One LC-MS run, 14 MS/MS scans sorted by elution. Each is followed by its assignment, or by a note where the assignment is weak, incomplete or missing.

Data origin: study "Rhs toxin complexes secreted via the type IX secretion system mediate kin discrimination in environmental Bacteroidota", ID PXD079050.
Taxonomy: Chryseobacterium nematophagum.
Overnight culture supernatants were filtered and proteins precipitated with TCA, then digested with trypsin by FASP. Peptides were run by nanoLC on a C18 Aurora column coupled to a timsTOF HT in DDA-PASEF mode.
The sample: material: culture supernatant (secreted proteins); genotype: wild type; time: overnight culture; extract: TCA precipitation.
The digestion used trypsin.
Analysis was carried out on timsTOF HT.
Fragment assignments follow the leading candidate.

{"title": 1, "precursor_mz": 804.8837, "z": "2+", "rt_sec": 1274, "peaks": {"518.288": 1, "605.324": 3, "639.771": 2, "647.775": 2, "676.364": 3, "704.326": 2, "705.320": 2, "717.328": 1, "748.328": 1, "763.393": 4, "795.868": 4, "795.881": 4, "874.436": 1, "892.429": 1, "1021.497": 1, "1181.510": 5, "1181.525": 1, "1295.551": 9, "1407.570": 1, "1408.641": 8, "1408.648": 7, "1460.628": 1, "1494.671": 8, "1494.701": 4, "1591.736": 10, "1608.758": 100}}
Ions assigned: 518.288 is y_4 | 605.324 is y_5 | 676.364 is y_6 | 763.393 is y_7 | 892.429 is y_8 | 1021.497 is y_9 | 1181.510 is y_10 | 1295.551 is y_11 | 1408.641 is y_12 | 748.328 is y_13^2 | 717.328 is b_6 | 874.436 is y_8-H2O | 639.771 is y_11-NH3^2 | 795.881 is parent-H2O^2 | 1608.758 is parent
Sequence: ISLNC(+57.02)EESASNKQ(+0.98)K, 60%; ISLNC(+57.02)EESASN(+0.98)KQK, 35%
Localization is not certain.
Neutral mass: 1607.753 Da

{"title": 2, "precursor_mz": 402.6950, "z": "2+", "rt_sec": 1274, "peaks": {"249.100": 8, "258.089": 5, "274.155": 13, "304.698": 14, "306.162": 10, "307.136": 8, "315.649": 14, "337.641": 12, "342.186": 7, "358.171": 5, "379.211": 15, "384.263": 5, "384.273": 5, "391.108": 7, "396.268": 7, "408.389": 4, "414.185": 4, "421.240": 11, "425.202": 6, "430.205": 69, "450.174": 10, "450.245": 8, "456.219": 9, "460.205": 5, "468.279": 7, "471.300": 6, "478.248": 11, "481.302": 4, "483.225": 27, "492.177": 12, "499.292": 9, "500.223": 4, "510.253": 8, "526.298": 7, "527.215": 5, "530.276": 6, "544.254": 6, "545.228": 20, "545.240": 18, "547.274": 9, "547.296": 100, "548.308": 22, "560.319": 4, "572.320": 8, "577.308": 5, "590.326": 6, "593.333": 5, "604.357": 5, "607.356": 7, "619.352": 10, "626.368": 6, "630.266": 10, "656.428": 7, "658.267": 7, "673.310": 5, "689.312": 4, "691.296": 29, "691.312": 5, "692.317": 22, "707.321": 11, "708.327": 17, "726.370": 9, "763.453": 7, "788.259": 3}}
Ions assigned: 379.211 is y_3 | 450.245 is y_4 | 547.296 is y_5 | 274.155 is y_5^2 | 707.321 is y_6 | 258.089 is b_2 | 630.266 is b_6 | 530.276 is y_5-NH3
Sequence: PC(+57.02)PAGFR, 98%
Formula: C35H53N11O9S
Monoisotopic mass: 803.3748 Da
Share of listed intensity explained: 23%
Neutral mass: 803.375 Da
Cleavage: one end was not made by the enzyme
Residues the ladder does not order: G5-F6

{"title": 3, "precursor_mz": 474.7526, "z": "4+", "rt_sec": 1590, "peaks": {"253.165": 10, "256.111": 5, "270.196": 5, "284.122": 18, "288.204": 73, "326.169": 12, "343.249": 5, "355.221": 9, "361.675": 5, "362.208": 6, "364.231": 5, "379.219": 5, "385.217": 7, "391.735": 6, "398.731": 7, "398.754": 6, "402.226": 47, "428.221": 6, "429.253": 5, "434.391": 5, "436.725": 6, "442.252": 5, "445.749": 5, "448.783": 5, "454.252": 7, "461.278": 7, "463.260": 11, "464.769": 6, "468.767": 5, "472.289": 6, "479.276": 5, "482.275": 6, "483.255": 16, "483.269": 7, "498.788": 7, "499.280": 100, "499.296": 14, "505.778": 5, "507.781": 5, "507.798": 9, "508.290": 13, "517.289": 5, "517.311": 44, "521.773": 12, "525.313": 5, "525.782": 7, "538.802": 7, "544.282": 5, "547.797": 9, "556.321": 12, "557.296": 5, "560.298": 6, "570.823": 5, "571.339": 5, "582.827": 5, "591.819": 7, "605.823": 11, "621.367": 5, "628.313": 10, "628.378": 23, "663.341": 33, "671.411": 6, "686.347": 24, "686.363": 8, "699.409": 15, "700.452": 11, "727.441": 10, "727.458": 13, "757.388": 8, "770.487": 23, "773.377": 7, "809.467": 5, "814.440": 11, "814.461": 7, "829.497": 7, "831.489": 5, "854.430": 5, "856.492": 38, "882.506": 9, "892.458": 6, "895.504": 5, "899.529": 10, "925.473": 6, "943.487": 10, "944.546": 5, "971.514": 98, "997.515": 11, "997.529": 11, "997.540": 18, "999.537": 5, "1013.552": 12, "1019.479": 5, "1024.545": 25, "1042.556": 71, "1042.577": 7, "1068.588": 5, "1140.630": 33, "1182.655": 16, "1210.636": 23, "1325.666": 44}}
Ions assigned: 288.204 is y_2 | 686.347 is y_6 | 757.388 is y_7 | 854.430 is y_8 | 925.473 is y_9 | 270.196 is b_2 | 628.378 is b_5 | 727.441 is b_6 | 364.231 is b_6^2 | 856.492 is b_7 | 971.514 is b_8 | 1042.556 is b_9 | 521.773 is b_9^2 | 1210.636 is b_11 | 605.823 is b_11^2 | 1325.666 is b_12 | 663.341 is b_12^2 | 385.217 is y_3-H2O | 253.165 is b_2-NH3 | 482.275 is b_4-H2O | 483.255 is b_4-NH3 | 355.221 is b_6-H2O^2 | 1024.545 is b_9-H2O | 343.249 is a_3 | 1182.655 is a_11 | 284.122 is internal N(+0.98)AP | 326.169 is internal PN(+0.98)I
Sequence: IRTEKVEN(+0.98)APADAPN(+0.98)IR, 99%
Formula: C80H134N24O29
Monoisotopic mass: 1894.9749 Da
Share of listed intensity explained: 45%
Neutral mass: 1894.981 Da
Residues the ladder does not order: I1-R2, T3-K5, A13-N15, I16-R17

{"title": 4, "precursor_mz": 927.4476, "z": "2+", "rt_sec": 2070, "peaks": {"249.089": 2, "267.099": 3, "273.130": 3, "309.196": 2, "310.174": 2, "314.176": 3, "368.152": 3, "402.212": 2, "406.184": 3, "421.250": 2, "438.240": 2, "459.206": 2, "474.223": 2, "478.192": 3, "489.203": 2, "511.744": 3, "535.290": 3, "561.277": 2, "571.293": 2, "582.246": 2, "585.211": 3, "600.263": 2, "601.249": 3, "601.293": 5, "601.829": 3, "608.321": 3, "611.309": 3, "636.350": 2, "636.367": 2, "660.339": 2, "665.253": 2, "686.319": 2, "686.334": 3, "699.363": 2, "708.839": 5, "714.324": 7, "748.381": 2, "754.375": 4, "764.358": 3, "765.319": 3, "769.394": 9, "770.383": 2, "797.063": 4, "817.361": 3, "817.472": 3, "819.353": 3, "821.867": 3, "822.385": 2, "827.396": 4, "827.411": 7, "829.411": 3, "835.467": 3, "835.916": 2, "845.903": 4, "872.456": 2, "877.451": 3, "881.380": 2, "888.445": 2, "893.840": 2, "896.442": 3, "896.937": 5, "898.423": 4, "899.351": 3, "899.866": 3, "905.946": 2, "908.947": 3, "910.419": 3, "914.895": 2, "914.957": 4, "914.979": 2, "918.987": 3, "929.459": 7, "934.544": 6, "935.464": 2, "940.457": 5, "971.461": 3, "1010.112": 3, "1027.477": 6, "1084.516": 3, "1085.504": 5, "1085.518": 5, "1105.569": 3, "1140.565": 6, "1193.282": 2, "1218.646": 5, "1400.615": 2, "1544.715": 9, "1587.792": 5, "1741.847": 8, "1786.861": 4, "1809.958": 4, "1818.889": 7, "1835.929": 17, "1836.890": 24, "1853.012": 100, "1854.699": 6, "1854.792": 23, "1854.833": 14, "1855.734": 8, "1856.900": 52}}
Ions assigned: 310.174 is y_2 | 438.240 is y_3 | 601.293 is y_4 | 769.394 is y_6 | 940.457 is y_8 | 1027.477 is y_9 | 1140.565 is y_10 | 1587.792 is y_14 | 714.324 is b_6 | 827.411 is b_7 | 971.461 is b_9 | 1085.504 is b_10 | 708.839 is b_13^2 | 1544.715 is b_14 | 896.442 is b_8-H2O | 764.358 is b_14-NH3^2
Sequence: HQ(+0.98)GYNILSGNPAYQYK, 90%
Formula: C84H120N22O26
Monoisotopic mass: 1852.8744 Da
Share of listed intensity explained: 15%
Neutral mass: 1852.881 Da
Residues the ladder does not order: H1-Q2, G3-I6, P11-A12, Y15-K16

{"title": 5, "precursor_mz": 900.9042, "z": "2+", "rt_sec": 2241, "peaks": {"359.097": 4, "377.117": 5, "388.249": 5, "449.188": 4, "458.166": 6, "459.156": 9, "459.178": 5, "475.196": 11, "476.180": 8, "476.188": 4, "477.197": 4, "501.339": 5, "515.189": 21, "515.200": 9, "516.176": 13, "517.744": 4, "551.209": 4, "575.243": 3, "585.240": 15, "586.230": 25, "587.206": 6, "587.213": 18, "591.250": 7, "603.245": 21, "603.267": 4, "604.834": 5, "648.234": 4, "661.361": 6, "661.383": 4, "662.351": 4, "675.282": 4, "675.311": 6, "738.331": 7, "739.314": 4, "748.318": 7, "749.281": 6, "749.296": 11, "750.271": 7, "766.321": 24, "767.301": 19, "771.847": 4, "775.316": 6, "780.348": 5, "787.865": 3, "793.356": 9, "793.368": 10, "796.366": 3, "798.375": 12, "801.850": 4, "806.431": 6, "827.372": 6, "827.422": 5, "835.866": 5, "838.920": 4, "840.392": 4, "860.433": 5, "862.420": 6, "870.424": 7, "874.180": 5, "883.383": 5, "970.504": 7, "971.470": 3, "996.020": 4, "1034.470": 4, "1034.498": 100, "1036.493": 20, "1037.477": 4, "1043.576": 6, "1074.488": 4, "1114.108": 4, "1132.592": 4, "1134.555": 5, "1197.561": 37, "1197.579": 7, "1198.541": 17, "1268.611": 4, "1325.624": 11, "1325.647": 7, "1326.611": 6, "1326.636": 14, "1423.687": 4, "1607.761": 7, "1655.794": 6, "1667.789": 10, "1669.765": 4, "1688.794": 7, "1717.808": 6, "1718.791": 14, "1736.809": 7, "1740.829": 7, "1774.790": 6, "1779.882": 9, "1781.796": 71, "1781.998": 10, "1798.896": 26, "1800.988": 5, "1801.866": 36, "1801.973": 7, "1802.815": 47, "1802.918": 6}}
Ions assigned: 501.339 is y_4 | 661.361 is y_5 | 1034.498 is y_8 | 1197.561 is y_9 | 1268.611 is y_10 | 1325.624 is y_11 | 377.117 is b_3 | 476.180 is b_4 | 767.301 is b_7 | 970.504 is y_8-CH4SO | 1607.761 is y_14-CH4SO | 827.372 is y_14-H2O^2 | 359.097 is b_3-H2O | 458.166 is b_4-H2O | 459.156 is b_4-NH3 | 515.189 is b_5-H2O | 516.176 is b_5-NH3 | 586.230 is b_6-H2O | 587.213 is b_6-NH3 | 749.296 is b_7-H2O | 750.271 is b_7-NH3 | 1326.636 is y_11 M+1
Sequence: Q(+0.98)SC(+57.02)VGAYPM(+15.99)EC(+57.02)LQIK, 30%
Neutral mass: 1799.794 Da

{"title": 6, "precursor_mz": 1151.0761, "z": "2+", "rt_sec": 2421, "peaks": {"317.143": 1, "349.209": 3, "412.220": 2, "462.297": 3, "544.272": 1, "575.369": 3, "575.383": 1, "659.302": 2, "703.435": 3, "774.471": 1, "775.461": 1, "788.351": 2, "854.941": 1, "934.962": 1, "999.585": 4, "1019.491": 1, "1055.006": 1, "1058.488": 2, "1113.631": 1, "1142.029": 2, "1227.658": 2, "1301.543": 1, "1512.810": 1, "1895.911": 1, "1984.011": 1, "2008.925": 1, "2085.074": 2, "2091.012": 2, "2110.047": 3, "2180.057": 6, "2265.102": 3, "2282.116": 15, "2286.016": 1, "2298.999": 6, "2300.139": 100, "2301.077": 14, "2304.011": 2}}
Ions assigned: 349.209 is y_3 | 462.297 is y_4 | 575.383 is y_5 | 703.435 is y_6 | 774.471 is y_7 | 999.585 is y_10 | 1113.631 is y_11 | 1512.810 is y_15 | 1984.011 is y_19 | 2085.074 is y_20 | 317.143 is b_3 | 544.272 is b_5 | 659.302 is b_6 | 788.351 is b_7 | 1301.543 is b_12 | 412.220 is b_4-H2O | 2300.139 is parent
Sequence: TNTINDENGIN(+0.98)NGPAAQLITTK via the M+1 peak, 90%
Formula: C95H158N28O38
Monoisotopic mass: 2299.1292 Da
Share of listed intensity explained: 66%
Neutral mass: 2300.138 Da (M+1 peak)
Residues the ladder does not order: T1-N2, I4-N5, N8-N11, G13-A15, T20-K22

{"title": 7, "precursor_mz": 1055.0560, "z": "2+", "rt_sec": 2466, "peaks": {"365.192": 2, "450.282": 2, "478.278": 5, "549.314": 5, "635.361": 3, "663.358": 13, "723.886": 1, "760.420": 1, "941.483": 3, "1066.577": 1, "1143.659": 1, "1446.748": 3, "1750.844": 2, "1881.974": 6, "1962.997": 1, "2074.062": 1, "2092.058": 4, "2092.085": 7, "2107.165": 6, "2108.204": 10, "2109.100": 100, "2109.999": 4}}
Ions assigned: 1066.577 is y_10 | 1446.748 is y_14 | 723.886 is y_14^2 | 1881.974 is y_18 | 941.483 is y_18^2 | 365.192 is b_3 | 478.278 is b_4 | 549.314 is b_5 | 663.358 is b_6 | 1750.844 is b_17 | 1962.997 is b_19 | 450.282 is a_4 | 635.361 is a_6 | 2109.100 is parent
Sequence: VQHIANPPADGS(+27.99)SIAYTLVK, 15%; VQHIANPPADGSS(+27.99)IAYTLVK, 15%; VQHIANPPADGSSIAYT(+27.99)LVK, 5%
Localization is not certain.
Neutral mass: 2108.097 Da

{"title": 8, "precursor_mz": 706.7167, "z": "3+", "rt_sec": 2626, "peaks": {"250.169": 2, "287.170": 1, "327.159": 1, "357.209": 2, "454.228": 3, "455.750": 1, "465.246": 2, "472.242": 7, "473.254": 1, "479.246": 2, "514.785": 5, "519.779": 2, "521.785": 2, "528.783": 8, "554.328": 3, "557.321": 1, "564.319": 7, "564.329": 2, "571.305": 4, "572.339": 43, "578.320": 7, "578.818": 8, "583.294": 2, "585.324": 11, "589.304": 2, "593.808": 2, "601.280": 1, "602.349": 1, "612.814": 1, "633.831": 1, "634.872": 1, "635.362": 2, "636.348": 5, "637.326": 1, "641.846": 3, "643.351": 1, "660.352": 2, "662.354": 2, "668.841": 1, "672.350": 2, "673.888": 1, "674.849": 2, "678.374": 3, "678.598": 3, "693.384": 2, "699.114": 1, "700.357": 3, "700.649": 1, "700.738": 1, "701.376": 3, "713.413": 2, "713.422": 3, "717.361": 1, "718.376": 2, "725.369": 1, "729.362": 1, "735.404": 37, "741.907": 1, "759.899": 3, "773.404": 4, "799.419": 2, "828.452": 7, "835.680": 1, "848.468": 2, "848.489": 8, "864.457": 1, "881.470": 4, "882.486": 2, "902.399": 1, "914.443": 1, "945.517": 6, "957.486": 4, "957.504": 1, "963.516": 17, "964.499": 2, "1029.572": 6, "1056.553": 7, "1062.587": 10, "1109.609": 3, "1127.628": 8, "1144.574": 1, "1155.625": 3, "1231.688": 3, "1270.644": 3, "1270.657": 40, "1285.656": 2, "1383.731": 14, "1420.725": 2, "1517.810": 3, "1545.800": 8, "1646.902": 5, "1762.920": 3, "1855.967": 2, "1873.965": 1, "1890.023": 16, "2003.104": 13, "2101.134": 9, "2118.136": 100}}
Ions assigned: 572.339 is y_5 | 735.404 is y_6 | 848.489 is y_7 | 963.516 is y_8 | 1062.587 is y_9 | 1646.902 is y_14 | 881.470 is y_15^2 | 1890.023 is y_16 | 945.517 is y_16^2 | 2003.104 is y_17 | 357.209 is b_3 | 472.242 is b_4 | 585.324 is b_5 | 713.422 is b_6 | 828.452 is b_7 | 957.486 is b_8 | 479.246 is b_8^2 | 1056.553 is b_9 | 528.783 is b_9^2 | 1155.625 is b_10 | 578.320 is b_10^2 | 1270.657 is b_11 | 1383.731 is b_12 | 554.328 is y_5-H2O | 718.376 is y_6-NH3 | 473.254 is y_8-H2O^2 | 454.228 is b_4-H2O | 519.779 is b_9-H2O^2 | 1127.628 is a_10 | 2118.136 is parent | 578.818 is b_10^2 M+1
Sequence: DIKDIKN(+0.98)EVVDIYPTQVK, 99%
Formula: C95H156N22O32
Monoisotopic mass: 2117.1256 Da
Share of listed intensity explained: 73%
Neutral mass: 2117.128 Da
Residues the ladder does not order: P14-K18

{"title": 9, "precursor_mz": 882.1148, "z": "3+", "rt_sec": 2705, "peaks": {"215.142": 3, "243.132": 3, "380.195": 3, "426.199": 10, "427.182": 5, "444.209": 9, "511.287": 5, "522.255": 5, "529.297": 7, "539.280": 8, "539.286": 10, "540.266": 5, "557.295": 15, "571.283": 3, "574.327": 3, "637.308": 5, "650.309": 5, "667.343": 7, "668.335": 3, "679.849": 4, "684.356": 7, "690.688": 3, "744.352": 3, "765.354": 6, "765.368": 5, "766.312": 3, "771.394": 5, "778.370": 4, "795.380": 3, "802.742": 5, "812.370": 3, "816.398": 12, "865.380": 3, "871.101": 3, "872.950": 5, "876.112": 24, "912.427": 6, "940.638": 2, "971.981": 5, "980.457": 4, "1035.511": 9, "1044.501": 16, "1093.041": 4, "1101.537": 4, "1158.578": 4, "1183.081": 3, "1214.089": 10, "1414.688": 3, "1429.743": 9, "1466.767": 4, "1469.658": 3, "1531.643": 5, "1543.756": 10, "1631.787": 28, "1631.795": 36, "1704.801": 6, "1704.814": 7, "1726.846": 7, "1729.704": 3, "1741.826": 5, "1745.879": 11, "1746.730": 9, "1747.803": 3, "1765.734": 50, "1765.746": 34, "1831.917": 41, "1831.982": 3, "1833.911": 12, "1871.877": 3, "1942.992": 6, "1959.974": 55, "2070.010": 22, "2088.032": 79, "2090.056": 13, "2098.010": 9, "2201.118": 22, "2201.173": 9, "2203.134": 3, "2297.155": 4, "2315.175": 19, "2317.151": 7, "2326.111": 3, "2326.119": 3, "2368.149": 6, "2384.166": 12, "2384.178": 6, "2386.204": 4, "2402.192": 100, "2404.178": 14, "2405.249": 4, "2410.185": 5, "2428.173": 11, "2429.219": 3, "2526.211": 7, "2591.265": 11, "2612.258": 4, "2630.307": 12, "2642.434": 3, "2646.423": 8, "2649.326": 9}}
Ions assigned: 679.849 is y_12^2 | 1429.743 is y_13 | 1631.795 is y_15 | 816.398 is y_15^2 | 872.950 is y_16^2 | 1831.917 is y_17 | 1959.974 is y_18 | 2088.032 is y_19 | 2201.118 is y_20 | 2315.175 is y_21 | 2402.192 is y_22 | 243.132 is b_2 | 444.209 is b_4 | 557.295 is b_5 | 1214.089 is b_22^2 | 1726.846 is y_16-H2O | 971.981 is y_18-NH3^2 | 2070.010 is y_19-H2O | 1035.511 is y_19-H2O^2 | 2297.155 is y_21-H2O | 2384.178 is y_22-H2O | 426.199 is b_4-H2O | 427.182 is b_4-NH3 | 539.280 is b_5-H2O | 540.266 is b_5-NH3 | 667.343 is b_6-H2O | 668.335 is b_6-NH3 | 2410.185 is b_22-NH3 | 215.142 is a_2 | 529.297 is a_5 | 876.112 is parent-H2O^3
Sequence: Q(+0.98)ISNLQQSISDAEQRGENALKDAK, 55%; QISN(+0.98)LQQSISDAEQRGENALKDAK, 35%
Localization is not certain.
Neutral mass: 2643.323 Da

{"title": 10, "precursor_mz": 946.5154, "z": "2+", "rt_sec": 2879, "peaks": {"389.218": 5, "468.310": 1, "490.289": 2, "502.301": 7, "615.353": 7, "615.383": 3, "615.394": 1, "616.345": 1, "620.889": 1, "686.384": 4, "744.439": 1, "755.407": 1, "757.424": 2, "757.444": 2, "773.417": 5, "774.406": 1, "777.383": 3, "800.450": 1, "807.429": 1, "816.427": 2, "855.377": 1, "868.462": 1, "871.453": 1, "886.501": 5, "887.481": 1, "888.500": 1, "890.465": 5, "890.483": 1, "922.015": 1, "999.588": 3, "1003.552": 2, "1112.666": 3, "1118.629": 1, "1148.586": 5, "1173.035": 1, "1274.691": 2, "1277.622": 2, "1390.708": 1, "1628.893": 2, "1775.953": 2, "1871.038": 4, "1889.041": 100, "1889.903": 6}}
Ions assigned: 490.289 is y_4 | 1148.586 is y_11 | 1277.622 is y_12 | 1390.708 is y_13 | 816.427 is y_15^2 | 389.218 is b_3 | 502.301 is b_4 | 615.383 is b_5 | 744.439 is b_6 | 807.429 is y_15-H2O^2 | 871.453 is b_8-NH3
Sequence: FIQLIQ(+0.98)GSTGNEITIEK, 90%
Formula: C84H138N20O29
Monoisotopic mass: 1890.9939 Da
Share of listed intensity explained: 15%
Neutral mass: 1891.016 Da
Residues the ladder does not order: F1-I2, G7-I13, T14-K17

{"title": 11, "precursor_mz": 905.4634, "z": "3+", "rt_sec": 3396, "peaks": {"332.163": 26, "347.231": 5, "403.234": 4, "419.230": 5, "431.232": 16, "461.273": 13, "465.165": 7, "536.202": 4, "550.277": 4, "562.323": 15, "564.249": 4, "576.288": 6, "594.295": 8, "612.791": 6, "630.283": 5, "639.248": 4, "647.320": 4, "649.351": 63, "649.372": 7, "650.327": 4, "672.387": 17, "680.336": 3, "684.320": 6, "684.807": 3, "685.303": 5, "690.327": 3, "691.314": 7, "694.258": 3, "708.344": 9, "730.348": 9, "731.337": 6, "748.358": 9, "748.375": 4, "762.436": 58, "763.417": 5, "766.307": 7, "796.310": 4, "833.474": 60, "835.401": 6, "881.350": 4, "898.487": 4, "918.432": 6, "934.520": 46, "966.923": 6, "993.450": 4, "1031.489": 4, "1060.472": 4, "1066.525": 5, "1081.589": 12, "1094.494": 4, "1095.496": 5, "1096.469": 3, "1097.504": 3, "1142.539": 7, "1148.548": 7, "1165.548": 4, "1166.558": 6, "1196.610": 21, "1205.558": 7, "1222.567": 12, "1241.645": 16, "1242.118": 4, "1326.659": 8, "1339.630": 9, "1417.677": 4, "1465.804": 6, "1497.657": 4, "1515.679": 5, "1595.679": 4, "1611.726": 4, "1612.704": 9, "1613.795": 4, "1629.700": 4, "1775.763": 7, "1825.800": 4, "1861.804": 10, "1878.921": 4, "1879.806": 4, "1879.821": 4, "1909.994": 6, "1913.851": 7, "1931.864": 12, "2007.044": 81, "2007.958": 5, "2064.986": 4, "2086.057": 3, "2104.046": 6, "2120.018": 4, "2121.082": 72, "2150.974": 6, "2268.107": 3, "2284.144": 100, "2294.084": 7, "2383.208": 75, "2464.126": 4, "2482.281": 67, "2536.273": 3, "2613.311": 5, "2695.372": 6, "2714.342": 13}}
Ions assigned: 672.387 is y_5 | 1465.804 is y_11 | 1909.994 is y_15 | 2007.044 is y_16 | 2121.082 is y_17 | 2284.144 is y_18 | 2383.208 is y_19 | 2482.281 is y_20 | 1241.645 is y_20^2 | 2613.311 is y_21 | 332.163 is b_3 | 431.232 is b_4 | 594.295 is b_5 | 708.344 is b_6 | 2104.046 is y_17-NH3 | 576.288 is b_5-H2O | 690.327 is b_6-H2O | 691.314 is b_6-NH3
Sequence: TMVVYNPDITN(+0.98)YIVRFDPNWKK, 80%
Neutral mass: 2713.368 Da

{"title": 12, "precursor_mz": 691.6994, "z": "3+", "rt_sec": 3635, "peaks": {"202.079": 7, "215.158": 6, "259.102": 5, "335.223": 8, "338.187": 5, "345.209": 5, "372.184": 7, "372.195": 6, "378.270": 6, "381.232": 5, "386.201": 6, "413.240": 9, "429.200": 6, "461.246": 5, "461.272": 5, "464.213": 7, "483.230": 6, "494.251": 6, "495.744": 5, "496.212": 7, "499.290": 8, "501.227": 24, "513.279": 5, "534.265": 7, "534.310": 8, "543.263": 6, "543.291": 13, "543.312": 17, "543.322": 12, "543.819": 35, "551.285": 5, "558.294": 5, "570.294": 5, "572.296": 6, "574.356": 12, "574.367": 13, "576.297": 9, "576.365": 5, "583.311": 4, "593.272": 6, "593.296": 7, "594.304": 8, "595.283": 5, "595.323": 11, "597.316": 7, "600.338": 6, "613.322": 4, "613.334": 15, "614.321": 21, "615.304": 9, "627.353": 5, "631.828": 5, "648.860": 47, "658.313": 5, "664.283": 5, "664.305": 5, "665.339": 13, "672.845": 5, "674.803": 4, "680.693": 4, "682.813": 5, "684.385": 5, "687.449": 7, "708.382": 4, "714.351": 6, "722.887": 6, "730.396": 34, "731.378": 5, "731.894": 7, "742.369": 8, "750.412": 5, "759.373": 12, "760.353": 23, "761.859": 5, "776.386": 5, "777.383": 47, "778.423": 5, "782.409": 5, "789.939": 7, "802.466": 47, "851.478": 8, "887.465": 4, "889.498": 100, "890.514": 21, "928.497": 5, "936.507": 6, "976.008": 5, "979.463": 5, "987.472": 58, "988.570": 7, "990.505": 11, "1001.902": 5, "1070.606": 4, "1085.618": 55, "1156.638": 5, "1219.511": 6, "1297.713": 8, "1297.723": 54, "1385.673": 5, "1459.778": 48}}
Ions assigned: 461.272 is y_4 | 574.356 is y_5 | 687.449 is y_6 | 802.466 is y_7 | 889.498 is y_8 | 988.570 is y_9 | 1085.618 is y_10 | 543.312 is y_10^2 | 600.338 is y_11^2 | 648.860 is y_12^2 | 1459.778 is y_13 | 730.396 is y_13^2 | 936.507 is y_17^2 | 202.079 is b_2 | 259.102 is b_3 | 372.184 is b_4 | 501.227 is b_5 | 614.321 is b_6 | 777.383 is b_7 | 335.223 is y_6-H2O^2 | 534.310 is y_10-H2O^2 | 778.423 is y_14-NH3^2 | 759.373 is b_7-H2O | 760.353 is b_7-NH3 | 413.240 is internal GIQ(+0.98)I
Sequence: NSGIQ(+0.98)IYPNPVSDILNVTK, 95%
Formula: C92H149N23O31
Monoisotopic mass: 2072.0790 Da
Share of listed intensity explained: 48%
Neutral mass: 2072.076 Da
Residues the ladder does not order: N1-S2, N16-K19

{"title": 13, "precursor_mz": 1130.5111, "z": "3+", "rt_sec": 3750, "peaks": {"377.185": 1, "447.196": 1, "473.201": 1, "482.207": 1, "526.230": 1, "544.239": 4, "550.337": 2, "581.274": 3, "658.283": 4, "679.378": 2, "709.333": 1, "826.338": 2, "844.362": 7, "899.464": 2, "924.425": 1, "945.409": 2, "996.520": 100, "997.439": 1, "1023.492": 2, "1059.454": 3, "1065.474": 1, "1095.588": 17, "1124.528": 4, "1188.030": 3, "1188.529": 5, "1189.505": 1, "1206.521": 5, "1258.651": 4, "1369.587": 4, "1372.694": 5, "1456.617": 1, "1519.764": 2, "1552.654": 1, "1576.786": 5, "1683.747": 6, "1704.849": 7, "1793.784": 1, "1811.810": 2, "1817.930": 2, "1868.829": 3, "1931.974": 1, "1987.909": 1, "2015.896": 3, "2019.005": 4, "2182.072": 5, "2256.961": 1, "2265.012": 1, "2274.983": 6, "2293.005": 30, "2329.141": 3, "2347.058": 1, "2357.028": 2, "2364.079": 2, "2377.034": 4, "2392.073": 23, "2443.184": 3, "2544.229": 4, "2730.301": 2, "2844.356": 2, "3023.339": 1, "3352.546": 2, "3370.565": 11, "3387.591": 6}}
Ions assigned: 550.337 is y_4 | 679.378 is y_5 | 899.464 is y_7 | 996.520 is y_8 | 1095.588 is y_9 | 1258.651 is y_10 | 1372.694 is y_11 | 1519.764 is y_12 | 1576.786 is y_13 | 473.201 is b_4 | 544.239 is b_5 | 658.283 is b_6 | 844.362 is b_7 | 945.409 is b_8 | 1059.454 is b_9 | 1206.521 is b_10 | 1369.587 is b_11 | 1456.617 is b_12 | 526.230 is b_5-H2O | 1189.505 is b_10-NH3 | 2377.034 is b_20-NH3 | 1124.528 is parent-H2O^3 | 377.185 is internal NYV | 482.207 is internal GFNY
Sequence: ETQNANWTNFYSN(+0.98)IQ(+0.98)GFNYVPGYEYVLR, 99%
Formula: C156H213N37O49
Monoisotopic mass: 3388.5313 Da
Share of listed intensity explained: 53%
Neutral mass: 3388.511 Da
Residues the ladder does not order: E1-N4, N13-Q15, G22-Y23, Y25-R28

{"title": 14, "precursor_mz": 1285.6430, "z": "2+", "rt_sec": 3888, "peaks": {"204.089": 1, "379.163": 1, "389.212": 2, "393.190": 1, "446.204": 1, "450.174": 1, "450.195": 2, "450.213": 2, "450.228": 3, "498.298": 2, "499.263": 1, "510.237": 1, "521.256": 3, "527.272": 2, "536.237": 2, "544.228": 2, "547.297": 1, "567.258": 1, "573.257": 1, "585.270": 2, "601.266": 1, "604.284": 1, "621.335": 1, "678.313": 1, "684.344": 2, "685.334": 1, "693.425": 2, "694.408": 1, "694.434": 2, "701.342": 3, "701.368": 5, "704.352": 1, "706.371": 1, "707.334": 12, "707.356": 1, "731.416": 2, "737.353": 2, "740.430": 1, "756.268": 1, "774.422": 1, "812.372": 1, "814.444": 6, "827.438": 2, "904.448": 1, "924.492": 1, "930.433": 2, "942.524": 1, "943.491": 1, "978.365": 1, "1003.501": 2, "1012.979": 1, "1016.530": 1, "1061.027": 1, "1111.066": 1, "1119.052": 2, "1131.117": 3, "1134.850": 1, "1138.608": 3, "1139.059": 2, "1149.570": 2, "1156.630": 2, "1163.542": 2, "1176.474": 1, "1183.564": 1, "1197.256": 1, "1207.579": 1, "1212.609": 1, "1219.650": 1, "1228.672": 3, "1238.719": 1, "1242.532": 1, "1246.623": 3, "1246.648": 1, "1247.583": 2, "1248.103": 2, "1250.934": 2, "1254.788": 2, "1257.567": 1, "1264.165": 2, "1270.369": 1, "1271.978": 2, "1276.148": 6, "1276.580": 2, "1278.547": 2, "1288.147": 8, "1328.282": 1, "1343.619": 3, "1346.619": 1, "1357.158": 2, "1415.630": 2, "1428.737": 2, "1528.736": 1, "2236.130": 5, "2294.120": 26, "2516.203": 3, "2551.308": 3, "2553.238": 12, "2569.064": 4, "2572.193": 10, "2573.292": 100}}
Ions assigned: none
Sequence: no peptide assigned
Neutral mass: 2569.271 Da